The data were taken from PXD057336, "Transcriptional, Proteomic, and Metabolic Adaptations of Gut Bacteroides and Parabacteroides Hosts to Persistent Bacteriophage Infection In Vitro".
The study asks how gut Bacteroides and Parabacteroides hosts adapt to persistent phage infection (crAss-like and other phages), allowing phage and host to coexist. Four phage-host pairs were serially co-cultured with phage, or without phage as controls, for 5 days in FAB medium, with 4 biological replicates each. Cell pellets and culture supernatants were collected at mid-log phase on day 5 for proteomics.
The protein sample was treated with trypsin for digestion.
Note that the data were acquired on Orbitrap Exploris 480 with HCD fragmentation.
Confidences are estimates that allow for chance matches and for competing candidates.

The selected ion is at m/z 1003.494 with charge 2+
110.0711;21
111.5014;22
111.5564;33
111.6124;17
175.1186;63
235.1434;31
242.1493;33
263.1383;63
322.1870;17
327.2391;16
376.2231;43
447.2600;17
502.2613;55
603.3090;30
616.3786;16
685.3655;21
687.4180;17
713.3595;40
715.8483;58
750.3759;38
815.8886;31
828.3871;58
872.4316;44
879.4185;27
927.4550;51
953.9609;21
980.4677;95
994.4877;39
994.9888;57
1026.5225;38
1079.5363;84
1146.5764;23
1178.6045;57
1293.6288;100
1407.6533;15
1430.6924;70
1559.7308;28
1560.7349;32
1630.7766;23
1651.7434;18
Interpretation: VYLAEHDVVTEFTPTER
Estimated probability: 0.99
Mods: none | Chemical formula: C90H136N22O30 | Intensity explained: 86% | Bond coverage: 14 of 16 | Order taken from the database: P14-E16
Ions assigned:
1293.6288  y11
980.4677  y8
1079.5363  y9
1430.6924  y12
263.1383  b2
175.1186  y1
828.3871  b7
715.8483  y12++
994.9888  precursor-NH3++
1178.6045  y10
502.2613  y4
927.4550  b8
872.4316  y15++
376.2231  b3
713.3595  b6
994.4877  precursor-H2O++
750.3759  y6
1026.5225  b9
1560.7349  y13 isotope
235.1434  a2
815.8886  y14++
603.3090  y5
1559.7308  y13
879.4185  y7
1630.7766  y14
110.0711  H immonium
685.3655  a6
953.9609  y16++
447.2600  b4